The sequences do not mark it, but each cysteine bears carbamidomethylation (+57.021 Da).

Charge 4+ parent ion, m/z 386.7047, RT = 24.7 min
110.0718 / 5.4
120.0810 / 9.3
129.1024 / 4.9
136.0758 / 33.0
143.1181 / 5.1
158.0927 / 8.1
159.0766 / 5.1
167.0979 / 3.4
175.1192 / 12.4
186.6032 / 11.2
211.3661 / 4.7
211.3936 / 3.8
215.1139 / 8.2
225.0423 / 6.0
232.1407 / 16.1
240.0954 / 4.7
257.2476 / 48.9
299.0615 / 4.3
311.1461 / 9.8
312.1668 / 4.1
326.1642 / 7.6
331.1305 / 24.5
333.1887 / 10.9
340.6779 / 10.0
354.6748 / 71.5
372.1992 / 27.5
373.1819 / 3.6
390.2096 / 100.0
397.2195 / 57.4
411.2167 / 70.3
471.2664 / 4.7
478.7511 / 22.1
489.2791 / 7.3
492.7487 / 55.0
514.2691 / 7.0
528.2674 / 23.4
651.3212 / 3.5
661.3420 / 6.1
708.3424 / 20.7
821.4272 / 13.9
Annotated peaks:
175.1192: y1 +R
232.1407: y2 +G
333.1887: y3 +T
167.0979: y3^2+
390.2096: y4 +G
489.2791: y5 +V
651.3212: b5
326.1642: b5^2+
708.3424: b6 +G
354.6748: b6^2+
821.4272: b7 +I
411.2167: b7^2+
492.7487: b8^2+ +Y
528.2674: b9^2+ +A
158.0927: y1-NH3
215.1139: y2-NH3
372.1992: y4-H2O
373.1819: y4-NH3
186.6032: y4-H2O^2+
471.2664: y5-H2O
159.0766: GT internal
110.0718: immonium H
136.0758: immonium Y
Call: LRN(deam)EHGIYAVGTGR (prob. 95%)
Chemical formula: C66H106N22O21 | Theoretical neutral mass: 1542.7903 Da | Explained intensity: 69% | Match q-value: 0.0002 | Measured neutral mass: 1542.790 Da

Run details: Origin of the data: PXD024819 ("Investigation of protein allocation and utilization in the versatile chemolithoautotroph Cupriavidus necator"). Sample: Cupriavidus necator H16. The sample: strain: H16 (DSM 428); genome: GCA_000009285.2; material: whole cells; setting: chemostat steady state; medium: minimal medium, ammonium limitation (fructose carbon source); dilution rate: 0.25 per hour. The proteins had been digested by trypsin. Fragmentation by HCD; spectra measured on Q Exactive HF.